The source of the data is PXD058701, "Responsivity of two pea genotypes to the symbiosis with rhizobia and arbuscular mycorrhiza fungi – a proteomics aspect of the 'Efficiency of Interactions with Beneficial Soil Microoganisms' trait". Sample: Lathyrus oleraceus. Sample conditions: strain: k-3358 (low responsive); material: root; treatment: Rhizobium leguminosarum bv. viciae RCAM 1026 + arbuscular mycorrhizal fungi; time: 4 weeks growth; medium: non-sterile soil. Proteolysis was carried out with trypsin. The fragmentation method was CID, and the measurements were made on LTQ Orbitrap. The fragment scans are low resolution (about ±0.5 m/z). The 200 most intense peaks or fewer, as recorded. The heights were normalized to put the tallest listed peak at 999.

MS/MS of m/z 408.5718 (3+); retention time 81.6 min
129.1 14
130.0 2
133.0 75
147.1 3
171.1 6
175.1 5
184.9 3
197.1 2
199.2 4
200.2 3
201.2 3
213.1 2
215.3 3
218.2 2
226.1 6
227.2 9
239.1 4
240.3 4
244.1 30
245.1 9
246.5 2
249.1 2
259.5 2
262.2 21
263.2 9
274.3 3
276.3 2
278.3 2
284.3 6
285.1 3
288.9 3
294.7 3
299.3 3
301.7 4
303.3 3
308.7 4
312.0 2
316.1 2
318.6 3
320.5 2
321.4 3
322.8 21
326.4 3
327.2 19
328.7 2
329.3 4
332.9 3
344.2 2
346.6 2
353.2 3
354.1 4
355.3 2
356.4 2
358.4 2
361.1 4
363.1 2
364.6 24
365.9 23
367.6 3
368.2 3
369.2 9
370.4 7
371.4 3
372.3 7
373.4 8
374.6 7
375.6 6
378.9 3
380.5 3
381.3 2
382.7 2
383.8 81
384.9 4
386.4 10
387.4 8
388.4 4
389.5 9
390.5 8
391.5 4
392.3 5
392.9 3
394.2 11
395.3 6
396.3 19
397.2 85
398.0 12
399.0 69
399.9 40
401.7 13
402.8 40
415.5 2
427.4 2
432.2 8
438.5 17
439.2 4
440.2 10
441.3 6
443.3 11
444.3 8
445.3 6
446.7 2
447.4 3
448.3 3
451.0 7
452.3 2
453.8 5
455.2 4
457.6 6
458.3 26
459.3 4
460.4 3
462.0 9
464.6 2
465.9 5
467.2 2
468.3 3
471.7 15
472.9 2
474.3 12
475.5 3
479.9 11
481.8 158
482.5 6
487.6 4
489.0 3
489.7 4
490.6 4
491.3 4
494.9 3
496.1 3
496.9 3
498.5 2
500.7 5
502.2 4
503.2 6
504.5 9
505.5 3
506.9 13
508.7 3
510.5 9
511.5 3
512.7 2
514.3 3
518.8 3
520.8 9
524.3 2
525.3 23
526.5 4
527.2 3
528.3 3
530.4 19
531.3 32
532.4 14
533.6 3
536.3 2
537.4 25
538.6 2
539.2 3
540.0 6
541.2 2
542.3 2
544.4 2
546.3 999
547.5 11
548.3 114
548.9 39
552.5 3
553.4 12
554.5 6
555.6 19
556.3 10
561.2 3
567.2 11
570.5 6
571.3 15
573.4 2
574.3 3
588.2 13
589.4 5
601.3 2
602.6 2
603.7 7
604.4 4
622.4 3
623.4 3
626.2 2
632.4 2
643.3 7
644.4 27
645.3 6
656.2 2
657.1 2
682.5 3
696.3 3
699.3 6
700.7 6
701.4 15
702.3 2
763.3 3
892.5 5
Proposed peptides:
  KAPVEKIPVEN, 0.99
PTMs: none
Molecular formula: C55H94N14O17
Theoretical neutral mass: 1222.6921 Da
Mass error: +1.2 ppm
Bond coverage: 5 of 10
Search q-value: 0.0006
Observed mass: 1222.694 Da
Peak identities: y1 at 133.0, y2-H2O at 244.1, y2 at 262.2, b7²⁺ at 383.8, precursor-H2O³⁺ at 402.8, y4 at 458.3, y4 isotope at 459.3, b9²⁺ at 481.8, b5 at 525.3, b5 isotope at 526.5, b10-H2O²⁺ at 537.4, b10²⁺ at 546.3, y10²⁺ at 548.3